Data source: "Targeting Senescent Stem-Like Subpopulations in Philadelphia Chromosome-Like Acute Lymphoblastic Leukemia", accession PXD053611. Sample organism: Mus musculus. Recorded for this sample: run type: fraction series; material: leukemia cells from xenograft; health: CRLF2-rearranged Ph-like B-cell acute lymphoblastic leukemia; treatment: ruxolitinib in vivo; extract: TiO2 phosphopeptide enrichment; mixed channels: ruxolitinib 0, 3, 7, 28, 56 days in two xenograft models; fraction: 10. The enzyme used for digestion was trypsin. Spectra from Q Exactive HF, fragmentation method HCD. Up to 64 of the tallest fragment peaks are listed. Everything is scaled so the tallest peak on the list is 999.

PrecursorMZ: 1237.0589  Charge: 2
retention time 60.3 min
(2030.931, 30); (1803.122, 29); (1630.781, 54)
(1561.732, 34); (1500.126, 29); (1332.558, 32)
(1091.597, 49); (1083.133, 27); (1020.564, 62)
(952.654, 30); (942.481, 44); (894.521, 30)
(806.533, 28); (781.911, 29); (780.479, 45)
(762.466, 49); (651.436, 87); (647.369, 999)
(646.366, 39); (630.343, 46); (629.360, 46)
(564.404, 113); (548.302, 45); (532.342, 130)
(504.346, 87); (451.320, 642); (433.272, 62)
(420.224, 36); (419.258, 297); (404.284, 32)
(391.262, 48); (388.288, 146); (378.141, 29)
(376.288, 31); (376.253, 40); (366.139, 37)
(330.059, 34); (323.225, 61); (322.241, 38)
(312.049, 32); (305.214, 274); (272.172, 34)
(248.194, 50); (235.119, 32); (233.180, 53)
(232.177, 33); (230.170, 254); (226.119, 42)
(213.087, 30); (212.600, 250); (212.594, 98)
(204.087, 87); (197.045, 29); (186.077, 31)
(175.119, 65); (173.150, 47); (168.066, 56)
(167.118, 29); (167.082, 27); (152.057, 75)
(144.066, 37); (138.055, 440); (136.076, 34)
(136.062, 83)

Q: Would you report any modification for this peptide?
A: Yes (a TMTpro tag on the N-terminus, phosphorylation on S5, phosphorylation on S10 and a TMTpro tag on K16).

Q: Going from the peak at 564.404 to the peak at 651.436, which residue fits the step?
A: The separation is 87.032, consistent with serine (S) at residue mass 87.032.

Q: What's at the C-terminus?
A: K, that is, lysine.

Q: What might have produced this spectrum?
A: (+304.21)-NLDPS(+79.97)EDEAS(+79.97)GNESIK(+304.21)
Confidence in the match: near certain, 99%

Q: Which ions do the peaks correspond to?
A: int DP 213.087; intact tag 305.214; a1 391.262; b1 419.258; y1 451.320; a2 504.346; b2 532.342; y2 564.404; b3-H2O 629.360; b3-NH3 630.343; b3 647.369; y3 651.436; y4-H2O 762.466; y4 780.479; y5 894.521; b6-H3PO4 942.481; y7-H3PO4 1020.564; y8-H3PO4 1091.597